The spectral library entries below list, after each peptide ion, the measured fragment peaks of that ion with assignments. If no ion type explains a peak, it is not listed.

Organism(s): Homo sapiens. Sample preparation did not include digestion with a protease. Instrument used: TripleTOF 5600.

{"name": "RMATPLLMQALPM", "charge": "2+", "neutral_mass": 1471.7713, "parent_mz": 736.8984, "moz": [247.106, 288.150, 373.191, 557.299, 670.365, 755.454, 765.432, 783.453, 914.492, 1085.602, 1113.592, 1226.674], "i": [43, 17, 13, 28, 33, 20, 15, 74, 15, 37, 48, 100], "label": ["y(2)", "b(2)", "int. LMQ", "b(5)", "b(6)", "a(7)", "b(7)-H2O", "b(7)", "b(8)", "a(10)", "b(10)", "b(11)"]}
Probability: 0.99